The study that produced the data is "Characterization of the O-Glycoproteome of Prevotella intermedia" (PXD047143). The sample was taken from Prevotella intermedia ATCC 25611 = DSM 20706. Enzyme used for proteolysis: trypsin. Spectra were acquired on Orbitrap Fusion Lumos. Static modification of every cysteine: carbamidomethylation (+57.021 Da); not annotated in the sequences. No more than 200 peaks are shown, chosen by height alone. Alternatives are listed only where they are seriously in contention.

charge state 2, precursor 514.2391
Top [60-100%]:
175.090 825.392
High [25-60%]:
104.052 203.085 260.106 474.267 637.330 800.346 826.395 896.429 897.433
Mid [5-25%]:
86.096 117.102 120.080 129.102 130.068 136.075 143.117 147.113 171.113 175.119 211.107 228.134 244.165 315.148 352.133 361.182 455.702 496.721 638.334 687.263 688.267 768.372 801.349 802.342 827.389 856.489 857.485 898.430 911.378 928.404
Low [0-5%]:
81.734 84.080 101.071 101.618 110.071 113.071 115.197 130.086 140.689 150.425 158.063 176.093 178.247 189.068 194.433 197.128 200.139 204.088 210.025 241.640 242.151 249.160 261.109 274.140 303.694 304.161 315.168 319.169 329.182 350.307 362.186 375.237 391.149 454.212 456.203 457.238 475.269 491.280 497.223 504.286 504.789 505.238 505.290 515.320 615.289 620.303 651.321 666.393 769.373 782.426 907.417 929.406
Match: MAGMYLGER
Estimated probability: 0.99
Modifications: none; Molecular formula: C43H70N12O13S2; Theoretical neutral mass: 1026.4627 Da; Precursor error: +0.9 ppm; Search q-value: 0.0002; Neutral mass: 1026.464 Da; Residues the ladder does not order: none
Assignments: imm. L/I (86.10); imm. M (104.05); imm. Y (136.08); internal-LG-CO (143.12); internal-LG (171.11); a2 (175.09); y1 (175.12); a2 iso1 (176.09); internal-GM (189.07); b2 (203.09); b2 iso1 (204.09); b3 (260.11); b3 iso1 (261.11); y2 (304.16); y5++ (319.17); internal-GMY (352.13); y3 (361.18); y3 iso1 (362.19); b4 (391.15); y4-NH3 (457.24); y4 (474.27); y4 iso1 (475.27); precursor-H2O++ (505.24); y5-NH3 (620.30); y5 (637.33); y5 iso1 (638.33); y6 (768.37); y6 iso1 (769.37); y7 (825.39); y7 iso1 (826.40); y8 (896.43); y8 iso1 (897.43); y8 iso2 (898.43)